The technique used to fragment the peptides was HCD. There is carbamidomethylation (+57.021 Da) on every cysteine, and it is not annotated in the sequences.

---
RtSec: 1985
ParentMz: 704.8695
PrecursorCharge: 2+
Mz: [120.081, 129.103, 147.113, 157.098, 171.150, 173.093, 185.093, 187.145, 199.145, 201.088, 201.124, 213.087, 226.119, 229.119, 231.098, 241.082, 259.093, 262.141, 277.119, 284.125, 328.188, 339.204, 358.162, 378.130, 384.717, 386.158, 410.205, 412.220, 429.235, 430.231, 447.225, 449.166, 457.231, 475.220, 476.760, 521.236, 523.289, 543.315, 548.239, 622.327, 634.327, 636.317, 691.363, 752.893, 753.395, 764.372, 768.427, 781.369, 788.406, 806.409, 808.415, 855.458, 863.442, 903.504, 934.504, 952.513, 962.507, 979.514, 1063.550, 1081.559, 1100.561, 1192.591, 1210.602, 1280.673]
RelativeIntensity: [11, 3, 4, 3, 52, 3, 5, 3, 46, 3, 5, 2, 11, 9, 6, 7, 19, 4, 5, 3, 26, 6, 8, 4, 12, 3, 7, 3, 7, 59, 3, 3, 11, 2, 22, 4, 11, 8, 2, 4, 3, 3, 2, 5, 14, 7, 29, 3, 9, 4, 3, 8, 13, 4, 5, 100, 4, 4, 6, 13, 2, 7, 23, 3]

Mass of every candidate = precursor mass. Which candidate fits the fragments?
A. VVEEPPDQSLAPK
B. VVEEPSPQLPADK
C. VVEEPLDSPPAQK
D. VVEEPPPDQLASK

Option B: VVEEPSPQLPADK.

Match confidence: 99%
Peak assignments:
147.11  y1
262.14  y2
430.23  y4
543.32  y5
768.43  y7
384.72  y7++
855.46  y8
952.51  y9
476.76  y9++
1081.56  y10
1210.60  y11
199.15  b2
328.19  b3
457.23  b4
979.51  b9
129.10  y1-H2O
412.22  y4-H2O
934.50  y9-H2O
1063.55  y10-H2O
1192.59  y11-H2O
171.15  a2
429.24  a4
157.10  int PS-CO
185.09  int PS
201.12  int VE-CO
226.12  int PQ
229.12  int VE
231.10  int EE-CO
241.08  int EE-H2O
259.09  int EE
284.13  int PAD
339.20  int PQL
358.16  int VEE
410.21  int PSPQ
523.29  int PSPQL